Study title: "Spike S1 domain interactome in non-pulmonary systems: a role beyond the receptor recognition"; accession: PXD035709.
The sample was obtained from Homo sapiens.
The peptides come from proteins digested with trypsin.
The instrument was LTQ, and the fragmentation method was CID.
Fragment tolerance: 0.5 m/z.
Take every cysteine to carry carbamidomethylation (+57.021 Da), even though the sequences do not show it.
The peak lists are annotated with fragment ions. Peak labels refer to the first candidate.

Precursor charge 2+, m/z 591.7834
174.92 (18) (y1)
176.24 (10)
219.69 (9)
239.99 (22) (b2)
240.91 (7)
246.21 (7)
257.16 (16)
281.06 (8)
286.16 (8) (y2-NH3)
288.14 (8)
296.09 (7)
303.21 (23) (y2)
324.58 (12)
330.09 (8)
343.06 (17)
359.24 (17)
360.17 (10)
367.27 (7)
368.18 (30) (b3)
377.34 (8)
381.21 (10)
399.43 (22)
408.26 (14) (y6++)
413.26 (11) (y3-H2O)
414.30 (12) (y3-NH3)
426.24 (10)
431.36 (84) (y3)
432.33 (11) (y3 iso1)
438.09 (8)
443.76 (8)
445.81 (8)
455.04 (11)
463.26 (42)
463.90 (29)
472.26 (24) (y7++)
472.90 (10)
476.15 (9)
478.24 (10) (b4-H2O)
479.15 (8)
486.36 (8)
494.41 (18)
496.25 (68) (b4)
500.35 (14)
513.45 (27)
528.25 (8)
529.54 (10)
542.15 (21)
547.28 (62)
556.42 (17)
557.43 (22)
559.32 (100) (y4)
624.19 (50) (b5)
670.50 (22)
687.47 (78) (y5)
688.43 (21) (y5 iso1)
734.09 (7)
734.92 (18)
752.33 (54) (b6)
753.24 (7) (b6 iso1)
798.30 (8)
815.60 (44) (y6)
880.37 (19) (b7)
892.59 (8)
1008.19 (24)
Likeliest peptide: [Gln->pyro-Glu]-QQQQQQQQR
Chance of being right: 99%
Other candidates: n/a
Elemental formula: C46H75N19O18
Theoretical neutral mass: 1181.5537 Da
Explained intensity: 53%
Bond coverage: 7 of 8
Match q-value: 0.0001
Stretches of unproven order: Q1-Q2